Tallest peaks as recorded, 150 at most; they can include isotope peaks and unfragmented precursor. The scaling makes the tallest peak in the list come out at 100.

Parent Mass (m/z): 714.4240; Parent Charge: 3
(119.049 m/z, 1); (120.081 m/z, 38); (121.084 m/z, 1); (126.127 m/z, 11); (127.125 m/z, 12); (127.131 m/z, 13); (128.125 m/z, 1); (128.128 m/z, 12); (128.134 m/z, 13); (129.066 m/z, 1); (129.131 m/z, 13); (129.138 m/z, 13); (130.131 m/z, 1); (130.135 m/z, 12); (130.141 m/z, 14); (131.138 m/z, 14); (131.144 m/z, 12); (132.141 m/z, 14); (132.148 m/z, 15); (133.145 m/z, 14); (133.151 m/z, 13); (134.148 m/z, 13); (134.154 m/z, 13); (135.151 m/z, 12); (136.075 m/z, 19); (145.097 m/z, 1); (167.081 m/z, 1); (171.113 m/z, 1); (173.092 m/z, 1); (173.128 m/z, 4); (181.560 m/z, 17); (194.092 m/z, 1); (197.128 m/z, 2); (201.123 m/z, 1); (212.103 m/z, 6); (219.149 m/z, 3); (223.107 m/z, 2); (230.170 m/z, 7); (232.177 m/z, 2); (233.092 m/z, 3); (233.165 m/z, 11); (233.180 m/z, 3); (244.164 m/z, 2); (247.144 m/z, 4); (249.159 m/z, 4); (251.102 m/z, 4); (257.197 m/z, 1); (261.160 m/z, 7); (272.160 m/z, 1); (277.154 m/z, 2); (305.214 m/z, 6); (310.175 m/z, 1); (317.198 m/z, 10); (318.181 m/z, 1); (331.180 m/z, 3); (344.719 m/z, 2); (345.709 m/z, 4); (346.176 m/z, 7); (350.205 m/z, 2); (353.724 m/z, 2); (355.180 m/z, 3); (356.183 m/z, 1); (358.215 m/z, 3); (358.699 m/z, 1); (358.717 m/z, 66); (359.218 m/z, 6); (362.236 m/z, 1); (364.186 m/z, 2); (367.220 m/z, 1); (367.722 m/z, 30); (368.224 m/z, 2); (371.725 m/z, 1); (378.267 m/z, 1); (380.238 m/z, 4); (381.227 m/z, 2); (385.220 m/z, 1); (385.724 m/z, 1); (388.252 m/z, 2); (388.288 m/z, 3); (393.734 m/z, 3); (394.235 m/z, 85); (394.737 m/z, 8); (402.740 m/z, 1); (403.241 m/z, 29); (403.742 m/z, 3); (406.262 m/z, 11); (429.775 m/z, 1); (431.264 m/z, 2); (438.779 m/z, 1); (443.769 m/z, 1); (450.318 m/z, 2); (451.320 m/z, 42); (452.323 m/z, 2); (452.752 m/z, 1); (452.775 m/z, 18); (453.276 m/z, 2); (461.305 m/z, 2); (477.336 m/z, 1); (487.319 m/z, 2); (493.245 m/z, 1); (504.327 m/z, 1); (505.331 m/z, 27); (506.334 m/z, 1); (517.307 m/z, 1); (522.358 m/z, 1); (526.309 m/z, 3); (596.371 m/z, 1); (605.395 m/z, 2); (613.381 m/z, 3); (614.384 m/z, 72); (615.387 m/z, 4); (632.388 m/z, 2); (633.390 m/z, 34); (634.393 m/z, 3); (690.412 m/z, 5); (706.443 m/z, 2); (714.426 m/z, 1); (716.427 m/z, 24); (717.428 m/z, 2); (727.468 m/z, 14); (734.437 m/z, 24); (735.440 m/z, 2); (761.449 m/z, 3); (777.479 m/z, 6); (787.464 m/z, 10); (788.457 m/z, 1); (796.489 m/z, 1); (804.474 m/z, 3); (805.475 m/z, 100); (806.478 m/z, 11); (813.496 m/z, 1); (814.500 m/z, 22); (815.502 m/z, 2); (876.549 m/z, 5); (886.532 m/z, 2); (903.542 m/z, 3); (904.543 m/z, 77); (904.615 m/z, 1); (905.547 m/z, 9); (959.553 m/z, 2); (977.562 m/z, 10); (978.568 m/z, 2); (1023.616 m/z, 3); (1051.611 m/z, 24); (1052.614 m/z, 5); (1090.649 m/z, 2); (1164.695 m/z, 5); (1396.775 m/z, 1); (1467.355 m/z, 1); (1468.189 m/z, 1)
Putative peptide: [+304.2071]-TVQTAVFLYSLYK[+304.2071], firm
PTMs: a TMTpro tag on the N-terminus and a TMTpro tag on K13 | Precursor error: +3.4 ppm | Backbone bonds with an ion: 12 of 12 | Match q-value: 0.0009 | Observed mass: 2140.250 Da
Fragment annotation: 451.320 -> y1, 614.384 -> y2, 727.468 -> y3, 814.500 -> y4, 977.562 -> y5, 1090.649 -> y6, 406.262 -> b1, 505.331 -> b2, 633.390 -> b3, 734.437 -> b4, 805.475 -> b5, 904.543 -> b6, 1051.611 -> b7, 1164.695 -> b8, 596.371 -> y2-H2O, 796.489 -> y4-H2O, 959.553 -> y5-H2O, 487.319 -> b2-H2O, 716.427 -> b4-H2O, 787.464 -> b5-H2O, 886.532 -> b6-H2O, 1396.775 -> b10-H2O, 378.267 -> a1, 477.336 -> a2, 605.395 -> a3, 706.443 -> a4, 777.479 -> a5, 876.549 -> a6, 1023.616 -> a7, 714.426 -> parent+++, 145.097 -> internal-TA-CO, 171.113 -> internal-AV, 173.092 -> internal-TA, 173.128 -> internal-SL-CO, 201.123 -> internal-SL, 219.149 -> internal-VF-CO, 223.107 -> internal-YS-CO, 233.092 -> internal-YS-H2O, 233.165 -> internal-FL-CO, 247.144 -> internal-VF, 249.159 -> internal-LY-CO, 251.102 -> internal-YS, 261.160 -> internal-FL, 272.160 -> internal-TAV, 277.154 -> internal-LY, 318.181 -> internal-AVF, 346.176 -> internal-LYS-H2O, 364.186 -> internal-LYS, 431.264 -> internal-AVFL, 120.081 -> imm(F), 136.075 -> imm(Y), 305.214 -> tag ion, 126.127 -> reporter, 127.125 -> reporter, 127.131 -> reporter, 128.125 -> reporter, 128.128 -> reporter, 128.134 -> reporter, 129.131 -> reporter, 129.138 -> reporter, 130.131 -> reporter, 130.135 -> reporter, 130.141 -> reporter, 131.138 -> reporter, 131.144 -> reporter, 132.141 -> reporter, 132.148 -> reporter, 133.145 -> reporter, 133.151 -> reporter, 134.148 -> reporter, 134.154 -> reporter, 135.151 -> reporter, 121.084 -> imm(F) 13C, 452.323 -> y1 13C, 506.334 -> b2 13C, 615.387 -> y2 13C, 634.393 -> b3 13C, 717.428 -> b4-H2O 13C, 735.440 -> b4 13C, 806.478 -> b5 13C, 815.502 -> y4 13C, 905.547 -> b6 13C, 978.568 -> y5 13C, 1052.614 -> b7 13C

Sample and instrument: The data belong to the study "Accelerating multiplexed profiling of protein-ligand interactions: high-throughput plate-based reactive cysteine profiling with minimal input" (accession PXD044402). Taxonomy: Homo sapiens. Experimental condition: strain: HEK293T; material: cell lysate; extract: DBIA-labelled cysteine peptides, streptavidin enrichment. The proteins had been digested by trypsin. Instrument: Orbitrap Eclipse; fragmentation: HCD.